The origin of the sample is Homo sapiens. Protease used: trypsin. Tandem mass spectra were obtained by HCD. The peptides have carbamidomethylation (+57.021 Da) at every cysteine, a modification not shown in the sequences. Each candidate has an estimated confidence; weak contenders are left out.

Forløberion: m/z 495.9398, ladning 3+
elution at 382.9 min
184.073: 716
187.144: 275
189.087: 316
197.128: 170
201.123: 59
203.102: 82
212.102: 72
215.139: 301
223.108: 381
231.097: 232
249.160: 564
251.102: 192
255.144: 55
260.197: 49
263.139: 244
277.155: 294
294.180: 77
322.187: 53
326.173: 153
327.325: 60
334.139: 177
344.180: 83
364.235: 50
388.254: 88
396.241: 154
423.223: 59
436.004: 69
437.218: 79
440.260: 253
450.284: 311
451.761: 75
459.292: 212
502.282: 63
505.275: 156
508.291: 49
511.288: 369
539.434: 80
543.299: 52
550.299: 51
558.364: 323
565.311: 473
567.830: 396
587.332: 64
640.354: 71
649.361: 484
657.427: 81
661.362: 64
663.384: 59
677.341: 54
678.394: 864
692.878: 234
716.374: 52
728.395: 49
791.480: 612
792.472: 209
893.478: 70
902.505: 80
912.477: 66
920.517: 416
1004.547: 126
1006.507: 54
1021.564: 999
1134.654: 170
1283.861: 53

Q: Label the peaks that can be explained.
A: 1021.56 [y8], 678.39 [y5], 791.48 [y6], 649.36 [y10++], 565.31 [y4], 920.52 [y7], 567.83 [y9++], 223.11 [int. SY-CO], 511.29 [y8++], 189.09 [b2], 450.28 [y3], 215.14 [int. LT], 277.16 [y2-NH3], 187.14 [int. LT-CO], 692.88 [y11++], 231.10 [int. TE], 251.10 [int. SY], 334.14 [b3-H2O], 1134.65 [y9], 197.13 [int. LT-H2O], 396.24 [y6++], 326.17 [int. LTE-H2O], 1004.55 [y8-NH3], 344.18 [int. LTE], 203.10 [int. TE-CO], 902.51 [y7-H2O], 294.18 [y2], 451.76 [y7-H2O++], 640.35 [y10-H2O++], 661.36 [y5-NH3], 502.28 [y8-H2O++]

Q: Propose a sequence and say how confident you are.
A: TSYLTELIDRFK
Estimated probability: 99%